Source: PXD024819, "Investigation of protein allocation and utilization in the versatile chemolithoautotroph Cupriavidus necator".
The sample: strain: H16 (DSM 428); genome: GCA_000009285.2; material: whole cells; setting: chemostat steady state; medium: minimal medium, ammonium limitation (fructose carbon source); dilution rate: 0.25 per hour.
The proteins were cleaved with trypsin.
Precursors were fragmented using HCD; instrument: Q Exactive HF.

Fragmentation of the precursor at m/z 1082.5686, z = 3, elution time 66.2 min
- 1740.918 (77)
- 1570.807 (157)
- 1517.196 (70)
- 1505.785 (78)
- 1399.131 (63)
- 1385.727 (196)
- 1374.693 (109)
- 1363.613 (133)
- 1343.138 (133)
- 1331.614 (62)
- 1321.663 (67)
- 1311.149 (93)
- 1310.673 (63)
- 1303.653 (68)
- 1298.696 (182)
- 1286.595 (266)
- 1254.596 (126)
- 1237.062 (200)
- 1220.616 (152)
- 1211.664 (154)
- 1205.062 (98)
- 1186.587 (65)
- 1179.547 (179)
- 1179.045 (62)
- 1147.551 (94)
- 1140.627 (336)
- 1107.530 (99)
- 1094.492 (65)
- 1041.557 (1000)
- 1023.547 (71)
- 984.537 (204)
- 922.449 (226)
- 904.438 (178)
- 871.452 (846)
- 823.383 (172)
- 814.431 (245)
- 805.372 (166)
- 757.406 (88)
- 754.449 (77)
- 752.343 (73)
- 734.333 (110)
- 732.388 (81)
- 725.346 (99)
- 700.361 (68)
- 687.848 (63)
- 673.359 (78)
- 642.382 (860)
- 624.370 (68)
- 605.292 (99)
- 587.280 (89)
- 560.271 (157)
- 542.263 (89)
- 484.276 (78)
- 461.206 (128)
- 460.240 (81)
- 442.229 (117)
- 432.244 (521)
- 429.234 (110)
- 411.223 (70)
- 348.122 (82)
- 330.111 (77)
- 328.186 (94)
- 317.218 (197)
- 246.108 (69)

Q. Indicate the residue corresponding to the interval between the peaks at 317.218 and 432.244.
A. Peak-to-peak difference 115.026; matches asparagine (N) with deamidation, residue mass 115.027.

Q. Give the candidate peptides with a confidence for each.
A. SGTLTYEAVGQLTALGLGQSSAVGIGGDPIN(+0.98)GLK (99%)

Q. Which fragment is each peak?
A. 246.108 [b(3)], 317.218 [y(3)], 432.244 [y(4)], 442.229 [b(5)-18], 460.240 [b(5)], 605.292 [b(6)-18], 642.382 [y(6)], 734.333 [b(7)-18], 752.343 [b(7)], 757.406 [y(7)], 805.372 [b(8)-18], 814.431 [y(8)], 823.383 [b(8)], 871.452 [y(9)], 904.438 [b(9)-18], 922.449 [b(9)], 984.537 [y(10)], 1023.547 [y(11)-18], 1041.557 [y(11)], 1107.530 [b(11)], 1140.627 [y(12)], 1211.664 [y(13)], 1220.616 [b(12)], 1298.696 [y(14)], 1303.653 [b(13)-18], 1321.663 [b(13)], 1374.693 [b(14)-18], 1385.727 [y(15)], 1505.785 [b(15)], 1570.807 [y(17)], 1740.918 [y(19)]

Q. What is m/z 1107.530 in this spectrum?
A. What appears at m/z 1107.530 is b(11), namely the first 11 residues (SGTLTYEAVGQ), charge 1+.